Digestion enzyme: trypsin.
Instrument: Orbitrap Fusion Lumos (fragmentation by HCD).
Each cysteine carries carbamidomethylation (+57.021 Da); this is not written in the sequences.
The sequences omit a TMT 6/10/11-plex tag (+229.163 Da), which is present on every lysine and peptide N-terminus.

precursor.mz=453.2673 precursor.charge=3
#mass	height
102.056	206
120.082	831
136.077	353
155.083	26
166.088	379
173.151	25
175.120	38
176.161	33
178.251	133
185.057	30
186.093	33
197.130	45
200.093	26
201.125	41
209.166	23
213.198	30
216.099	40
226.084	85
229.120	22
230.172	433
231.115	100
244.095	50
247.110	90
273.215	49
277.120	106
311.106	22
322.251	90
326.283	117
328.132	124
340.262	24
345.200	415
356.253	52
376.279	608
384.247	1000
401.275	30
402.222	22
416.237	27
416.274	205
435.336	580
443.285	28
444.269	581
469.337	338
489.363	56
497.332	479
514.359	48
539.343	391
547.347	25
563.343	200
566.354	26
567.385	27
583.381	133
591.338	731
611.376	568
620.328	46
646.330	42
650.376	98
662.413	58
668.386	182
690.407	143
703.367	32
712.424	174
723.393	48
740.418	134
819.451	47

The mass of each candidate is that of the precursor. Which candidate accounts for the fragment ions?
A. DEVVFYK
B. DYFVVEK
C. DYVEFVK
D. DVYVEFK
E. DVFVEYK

E, peptide DVFVEYK. Matched b and y ions by option: 4 for A, 2 for B, 2 for C, 3 for D and 8 for E.

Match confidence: 99%
Assignments: 376.279 is y1, 539.343 is y2, 668.386 is y3, 345.200 is b1, 444.269 is b2, 591.338 is b3, 690.407 is b4, 819.451 is b5, 650.376 is y3-H2O, 416.274 is a2, 563.343 is a3, 662.413 is a4, 201.125 is internal-VE-CO, 229.120 is internal-VE, 102.056 is imm. E, 120.082 is imm. F, 136.077 is imm. Y, 230.172 is intact tag